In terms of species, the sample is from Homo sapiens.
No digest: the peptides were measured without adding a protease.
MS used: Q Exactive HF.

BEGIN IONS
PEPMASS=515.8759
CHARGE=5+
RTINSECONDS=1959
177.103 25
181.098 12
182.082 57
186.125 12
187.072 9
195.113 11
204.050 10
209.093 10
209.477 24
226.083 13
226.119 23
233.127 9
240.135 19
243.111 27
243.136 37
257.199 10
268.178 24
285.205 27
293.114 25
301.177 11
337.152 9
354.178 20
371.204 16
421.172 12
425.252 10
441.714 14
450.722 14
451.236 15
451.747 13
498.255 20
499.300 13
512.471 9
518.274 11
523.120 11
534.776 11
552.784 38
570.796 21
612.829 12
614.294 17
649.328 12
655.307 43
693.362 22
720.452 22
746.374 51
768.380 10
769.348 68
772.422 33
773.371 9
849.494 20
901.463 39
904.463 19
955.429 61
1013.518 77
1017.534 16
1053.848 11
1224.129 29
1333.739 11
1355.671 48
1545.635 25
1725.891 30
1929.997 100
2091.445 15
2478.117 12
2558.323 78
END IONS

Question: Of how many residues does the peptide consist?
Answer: Residues: 22.

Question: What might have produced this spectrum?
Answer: KNQKFGFGGKKKGSKWNTRESY
Match confidence: 99%

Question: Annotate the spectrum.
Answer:
* 177.103 = b3-H2O++
* 182.082 = y1
* 226.119 = b2-NH3
* 354.178 = b3-NH3
* 371.204 = b3
* 499.300 = b4
* 512.471 = p-NH3^5
* 518.274 = internal NQKF
* 614.294 = y10++
* 655.307 = y5
* 769.348 = y6
* 955.429 = y7
* 1224.129 = y21++
* 1355.671 = y11
* 1725.891 = y15
* 1929.997 = y17

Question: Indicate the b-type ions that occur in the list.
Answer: b3 and b4.